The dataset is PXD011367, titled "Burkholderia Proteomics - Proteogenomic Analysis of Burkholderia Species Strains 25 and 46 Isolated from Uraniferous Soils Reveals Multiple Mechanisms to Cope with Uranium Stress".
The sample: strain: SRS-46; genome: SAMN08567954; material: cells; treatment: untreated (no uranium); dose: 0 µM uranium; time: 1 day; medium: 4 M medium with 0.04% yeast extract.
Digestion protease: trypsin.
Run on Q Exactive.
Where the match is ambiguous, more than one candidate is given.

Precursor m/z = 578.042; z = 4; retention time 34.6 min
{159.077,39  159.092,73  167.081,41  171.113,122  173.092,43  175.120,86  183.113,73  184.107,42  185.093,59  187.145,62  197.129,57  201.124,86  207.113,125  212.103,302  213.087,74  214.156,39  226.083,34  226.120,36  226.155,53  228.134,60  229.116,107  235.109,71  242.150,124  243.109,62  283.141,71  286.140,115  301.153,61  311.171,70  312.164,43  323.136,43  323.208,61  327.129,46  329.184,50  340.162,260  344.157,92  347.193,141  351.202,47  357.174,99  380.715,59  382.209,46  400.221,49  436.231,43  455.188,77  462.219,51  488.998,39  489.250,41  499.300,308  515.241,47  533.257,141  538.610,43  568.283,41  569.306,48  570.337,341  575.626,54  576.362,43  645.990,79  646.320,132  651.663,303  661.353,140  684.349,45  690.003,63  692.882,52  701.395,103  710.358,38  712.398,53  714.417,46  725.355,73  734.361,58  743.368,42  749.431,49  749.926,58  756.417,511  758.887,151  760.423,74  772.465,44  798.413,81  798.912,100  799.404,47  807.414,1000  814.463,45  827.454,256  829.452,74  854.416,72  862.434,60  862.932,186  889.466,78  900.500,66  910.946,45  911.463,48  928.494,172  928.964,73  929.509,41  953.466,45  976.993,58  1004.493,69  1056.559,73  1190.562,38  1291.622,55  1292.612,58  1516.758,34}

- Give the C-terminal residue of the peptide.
  Lysine, written K.

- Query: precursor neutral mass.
  Computed: 2308.139 Da. Method: (m/z − 1.00728) × 4.

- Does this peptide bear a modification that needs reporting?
  No.

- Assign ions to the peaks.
  y3 +AEK	347.193
y4 +D	462.219
y5 +A	533.257
y6 +K	661.353
y7 +V	760.423
y7++	380.715
y8 +E	889.466
y9 +D	1004.493
y10 +W	1190.562
y11 +T	1291.622
y11++	646.320
y12++ +K	710.358
y13 +P	1516.758
y13++	758.887
y14++ +P	807.414
y14+++	538.610
y17++ +PNQ	976.993
y17+++	651.663
y18+++ +D	690.003
b3 +AGL	242.150
b4 +D	357.174
b6 +PN	568.283
y3-H2O	329.184
y5-H2O	515.241
y8-H2O++	436.231
y14-H2O++	798.413
y14-NH3++	798.912
y15-H2O++	862.434
y15-NH3++	862.932
a3	214.156
internal-GLD	286.140
internal-PPK	323.208
internal-DPN	327.129
internal-PNQ	340.162
internal-DPNQ	455.188
imm(W)	159.092

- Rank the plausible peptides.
  1. AGLDPNQPPKTWDEVKADAEK 0.99
Apparently also in the isolation window: VGATAWAPLNR, 2+, precursor 578.32. Ions: y1 175.120, b3 228.134, b5 400.221, y4 499.300, y5 570.337, y6 756.417, y7 827.454, y10 1056.559